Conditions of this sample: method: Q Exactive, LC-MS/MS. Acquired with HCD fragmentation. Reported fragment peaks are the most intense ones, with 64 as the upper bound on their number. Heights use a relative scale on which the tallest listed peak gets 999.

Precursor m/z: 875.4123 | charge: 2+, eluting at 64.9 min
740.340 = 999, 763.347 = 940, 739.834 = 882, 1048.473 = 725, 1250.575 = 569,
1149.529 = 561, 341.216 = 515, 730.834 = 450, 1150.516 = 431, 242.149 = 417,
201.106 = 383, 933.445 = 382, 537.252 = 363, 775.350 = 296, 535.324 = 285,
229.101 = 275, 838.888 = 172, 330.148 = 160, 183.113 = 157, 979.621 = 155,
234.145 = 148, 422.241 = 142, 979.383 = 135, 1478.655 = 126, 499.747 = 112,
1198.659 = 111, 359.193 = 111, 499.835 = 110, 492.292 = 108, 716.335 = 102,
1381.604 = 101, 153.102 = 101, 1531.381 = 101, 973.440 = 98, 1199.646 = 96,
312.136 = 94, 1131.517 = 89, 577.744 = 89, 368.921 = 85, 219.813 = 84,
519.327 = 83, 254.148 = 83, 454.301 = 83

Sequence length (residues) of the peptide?
Length: 17 residues.

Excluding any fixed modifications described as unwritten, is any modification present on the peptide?
Yes, deamidation on N8.

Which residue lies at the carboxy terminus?
Residue: lysine (K).

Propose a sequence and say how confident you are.
LSAPMTTN(deam)GLPESTDSK
Match probability: 0.99

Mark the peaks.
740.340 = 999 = y14^2+ isotope, 763.347 = 940 = y7, 739.834 = 882 = y14^2+, 1048.473 = 725 = y10, 1250.575 = 569 = y12,
1149.529 = 561 = y11, 341.216 = 515 = none, 730.834 = 450 = y14-H2O^2+, 1150.516 = 431 = none, 242.149 = 417 = none,
201.106 = 383 = PM-CO internal, 933.445 = 382 = y9, 537.252 = 363 = y5, 775.350 = 296 = y15^2+, 535.324 = 285 = none,
229.101 = 275 = PM internal, 838.888 = 172 = none, 330.148 = 160 = PMT internal, 183.113 = 157 = b2-H2O, 979.621 = 155 = none,
234.145 = 148 = y2, 422.241 = 142 = none, 979.383 = 135 = none, 1478.655 = 126 = y14, 499.747 = 112 = none,
1198.659 = 111 = none, 359.193 = 111 = none, 499.835 = 110 = none, 492.292 = 108 = none, 716.335 = 102 = none,
1381.604 = 101 = y13, 153.102 = 101 = none, 1531.381 = 101 = none, 973.440 = 98 = none, 1199.646 = 96 = none,
312.136 = 94 = PMT-H2O internal, 1131.517 = 89 = y11-H2O, 577.744 = 89 = none, 368.921 = 85 = none, 219.813 = 84 = none,
519.327 = 83 = none, 254.148 = 83 = b3-H2O, 454.301 = 83 = none

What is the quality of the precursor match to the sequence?
The m/z should be 875.4142 in theory, so the error is -2.2 ppm.

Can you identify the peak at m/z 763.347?
Ion y7 is the peak at m/z 763.347: the last 7 residues (PESTDSK), charge 1+.

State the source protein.
Serine/threonine-protein phosphatase 4 regulatory subunit 2 (PPP4R2, Q9NY27), residues 184 to 200.